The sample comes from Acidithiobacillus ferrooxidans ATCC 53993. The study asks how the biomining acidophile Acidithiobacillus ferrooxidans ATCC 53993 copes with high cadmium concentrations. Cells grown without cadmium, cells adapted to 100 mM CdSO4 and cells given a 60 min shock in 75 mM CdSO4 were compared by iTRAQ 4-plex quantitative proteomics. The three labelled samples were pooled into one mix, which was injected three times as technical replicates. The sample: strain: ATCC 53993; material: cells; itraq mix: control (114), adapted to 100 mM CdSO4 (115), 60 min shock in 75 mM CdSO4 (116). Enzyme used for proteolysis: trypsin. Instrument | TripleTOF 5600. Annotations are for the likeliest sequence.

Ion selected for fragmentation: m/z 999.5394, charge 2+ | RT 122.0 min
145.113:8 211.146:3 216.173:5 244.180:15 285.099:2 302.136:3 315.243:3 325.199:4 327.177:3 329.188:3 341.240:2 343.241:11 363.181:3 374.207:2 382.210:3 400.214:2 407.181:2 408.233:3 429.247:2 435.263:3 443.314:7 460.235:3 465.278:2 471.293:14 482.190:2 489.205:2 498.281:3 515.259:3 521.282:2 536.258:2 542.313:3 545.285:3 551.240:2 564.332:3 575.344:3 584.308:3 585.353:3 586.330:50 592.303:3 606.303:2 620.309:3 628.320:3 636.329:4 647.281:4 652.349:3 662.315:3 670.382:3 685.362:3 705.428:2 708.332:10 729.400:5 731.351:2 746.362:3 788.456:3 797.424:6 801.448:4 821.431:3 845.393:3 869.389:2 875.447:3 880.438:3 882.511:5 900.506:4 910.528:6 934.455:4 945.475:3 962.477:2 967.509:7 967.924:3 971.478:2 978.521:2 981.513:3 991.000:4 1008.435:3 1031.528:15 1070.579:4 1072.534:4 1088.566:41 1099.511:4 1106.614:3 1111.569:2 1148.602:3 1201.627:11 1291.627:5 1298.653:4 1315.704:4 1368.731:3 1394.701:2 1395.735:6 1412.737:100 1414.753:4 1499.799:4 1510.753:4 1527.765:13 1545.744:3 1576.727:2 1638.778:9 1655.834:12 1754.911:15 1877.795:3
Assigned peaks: {"536.258": "y4", "708.332": "y6", "821.431": "y7", "1088.566": "y10", "1315.704": "y12", "1412.737": "y13", "1527.765": "y14", "1655.834": "y15", "1754.911": "y16", "244.180": "b1", "343.241": "b2", "586.330": "b4", "797.424": "b6", "910.528": "b7", "1070.579": "y10-H2O", "1298.653": "y12-NH3", "1395.735": "y13-NH3", "1510.753": "y14-NH3", "443.314": "a3", "882.511": "a7", "302.136": "internal ATE", "382.210": "internal PNIG"}
Sequence: [iTRAQ4plex]-VVQDPNIGPLIATEMTR (firm)
Modified residues: an iTRAQ 4-plex tag on the N-terminus; Elemental formula: C84[13C]3H148N23[15N]O27S; Theoretical neutral mass: 1997.0737 Da; Precursor error: -4.8 ppm; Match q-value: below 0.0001; Protein: NADH-quinone oxidoreductase (DN052_09460, A0A2W1KE82); Residues: 129-145; Protein's organism: Acidithiobacillus ferrooxidans; Order not fixed by the main ion series: G8-L10, A12-T13, E14-R17